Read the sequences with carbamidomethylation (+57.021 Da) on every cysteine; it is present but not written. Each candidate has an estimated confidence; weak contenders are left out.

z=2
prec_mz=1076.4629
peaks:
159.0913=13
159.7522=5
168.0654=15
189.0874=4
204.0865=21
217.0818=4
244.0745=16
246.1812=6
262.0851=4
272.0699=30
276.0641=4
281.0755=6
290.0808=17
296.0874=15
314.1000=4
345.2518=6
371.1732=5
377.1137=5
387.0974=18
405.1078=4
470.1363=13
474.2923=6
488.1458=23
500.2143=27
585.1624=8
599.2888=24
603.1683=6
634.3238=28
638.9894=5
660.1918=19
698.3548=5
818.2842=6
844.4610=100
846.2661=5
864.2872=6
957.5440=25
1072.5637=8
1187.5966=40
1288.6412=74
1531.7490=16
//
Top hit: ECDTDGWTN(deam)DIPICEVVK - secure, 99%
Formula: C90H138N22O35S2; Calculated mass: 2150.9136 Da; Error: -1.1 ppm; Explained intensity: 82%; Bonds covered: 12 of 17; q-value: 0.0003; Protein's organism: Homo sapiens; Observed mass: 2150.911 Da; Residues whose order the peaks leave open: E1-C2, T4-D5, G6-W7, P12-I13, V17-K18
Ion assignments:
m/z 246.1812: y(2)
m/z 345.2518: y(3)
m/z 474.2923: y(4)
m/z 634.3238: y(5)
m/z 844.4610: y(7)
m/z 957.5440: y(8)
m/z 1072.5637: y(9)
m/z 1187.5966: y(10)
m/z 1288.6412: y(11)
m/z 1531.7490: y(13)
m/z 290.0808: b(2)
m/z 405.1078: b(3)
m/z 864.2872: b(7)
m/z 272.0699: b(2)-H2O
m/z 387.0974: b(3)-H2O
m/z 488.1458: b(4)-H2O
m/z 603.1683: b(5)-H2O
m/z 660.1918: b(6)-H2O
m/z 846.2661: b(7)-H2O
m/z 262.0851: a(2)
m/z 377.1137: a(3)
m/z 189.0874: internal DT-CO
m/z 217.0818: internal DT
m/z 276.0641: internal CD
m/z 371.1732: internal PIC
m/z 500.2143: internal PICE
m/z 599.2888: internal PICEV
m/z 698.3548: internal PICEVV
m/z 159.0913: imm W

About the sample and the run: Organism(s): Homo sapiens. Conditions of this sample: material: cerebrospinal fluid. Digestion: trypsin. MS/MS acquired on Q Exactive. Fragments with a clear isotope pattern were recalculated as singly charged ions.